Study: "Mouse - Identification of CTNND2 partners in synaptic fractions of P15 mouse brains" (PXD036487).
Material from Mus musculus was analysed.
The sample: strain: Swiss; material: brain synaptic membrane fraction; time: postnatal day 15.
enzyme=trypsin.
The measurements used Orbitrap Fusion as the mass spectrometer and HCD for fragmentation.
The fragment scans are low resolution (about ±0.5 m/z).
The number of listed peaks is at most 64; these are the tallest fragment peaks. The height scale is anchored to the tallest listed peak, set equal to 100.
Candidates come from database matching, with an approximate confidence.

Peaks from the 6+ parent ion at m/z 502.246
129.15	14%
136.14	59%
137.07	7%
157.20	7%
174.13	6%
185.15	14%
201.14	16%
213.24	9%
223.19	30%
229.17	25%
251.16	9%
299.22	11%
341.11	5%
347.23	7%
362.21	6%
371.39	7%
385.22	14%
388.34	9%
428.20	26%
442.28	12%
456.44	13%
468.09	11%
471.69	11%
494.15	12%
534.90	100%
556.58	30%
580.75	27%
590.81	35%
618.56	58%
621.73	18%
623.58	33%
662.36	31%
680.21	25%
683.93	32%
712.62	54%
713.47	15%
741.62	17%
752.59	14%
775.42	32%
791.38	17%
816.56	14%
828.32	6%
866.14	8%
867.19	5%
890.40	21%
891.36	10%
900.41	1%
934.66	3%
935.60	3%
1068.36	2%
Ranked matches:
  AGMSYYNSPGLHVQHMGASHGITRPSPR, very strong, 99%
Elemental formula: C129H198N42O38S2
Calculated monoisotopic mass: 3007.4294 Da
Matched intensity: 40%
Bonds covered: 13 of 27
From protein: Coiled-coil domain-containing protein 6 (Ccdc6, D3YZP9)
Observed mass: 3007.432 Da
Matched peaks: 136.14 [immonium Y], 618.56 [y12++], 712.62 [y20+++], 623.58 [y17+++], 683.93 [y13++], 680.21 [y19+++], 741.62 [y21+++], 129.15 [b2+], 816.56 [y15++], 752.59 [y14++], 456.44 [y4+], 442.28 [y8++], 866.14 [y16++], 157.20 [y1-H2O+], 347.23 [b4+], 174.13 [b4++], 341.11 [y3-H2O+], 934.66 [y17++]